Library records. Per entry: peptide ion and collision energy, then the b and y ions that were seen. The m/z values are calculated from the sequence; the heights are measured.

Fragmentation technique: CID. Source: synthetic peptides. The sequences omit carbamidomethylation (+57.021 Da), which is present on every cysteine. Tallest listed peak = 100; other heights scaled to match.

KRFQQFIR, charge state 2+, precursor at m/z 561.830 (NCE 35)
994.56[6] y7
948.54[73] b7
838.46[100] y6
835.46[20] b6
691.39[22] y5
688.39[12] b5
497.78[81] y7^2
474.77[9] b7^2
435.27[11] y3
432.27[5] b3
419.73[2] y6^2
418.23[13] b6^2
346.20[2] y5^2
344.70[1] b5^2
288.20[7] y2
285.20[14] b2
175.12[31] y1

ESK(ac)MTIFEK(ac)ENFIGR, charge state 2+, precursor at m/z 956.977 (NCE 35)
1738.84[4] b14
1681.81[18] b13
1568.73[8] b12
1526.77[10] y12
1421.66[6] b11
1395.73[25] y11
1307.62[8] b10
1294.68[18] y10
1181.59[100] y9
1178.58[8] b9
1034.53[38] y8
1008.47[5] b8
905.48[28] y7
892.46[8] y14^2
879.43[6] b7
869.92[3] b14^2
848.94[6] y13^2
841.41[2] b13^2
784.87[3] b12^2
763.89[3] y12^2
735.38[24] y6
732.36[10] b6
711.33[6] b11^2
698.37[2] y11^2
647.84[1] y10^2
619.28[2] b5
606.34[21] y5
589.79[3] b9^2
518.23[3] b4
504.74[2] b8^2
492.29[9] y4
387.19[5] b3
345.22[9] y3

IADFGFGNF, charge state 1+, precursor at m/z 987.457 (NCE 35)
874.37[4] y8
822.38[100] b8
803.34[41] y7
708.34[35] b7
688.31[60] y6
651.31[70] b6
541.24[36] y5
504.25[11] b5
484.22[21] y4
447.22[5] b4
337.15[3] y3
300.16[1] b3

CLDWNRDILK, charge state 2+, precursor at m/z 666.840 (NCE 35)
1186.57[100] b9
1073.48[86] b8
1059.56[28] y8
960.40[97] b7
944.53[59] y7
845.37[8] b6
758.45[15] y6
644.41[18] y5
593.79[14] b9^2
586.82[5] y9^2
575.23[3] b4
537.25[14] b8^2
530.28[14] y8^2
488.31[8] y4
480.70[22] b7^2
472.77[36] y7^2
423.19[2] b6^2
389.15[33] b3
379.73[2] y6^2
373.28[31] y3
274.12[11] b2
260.20[18] y2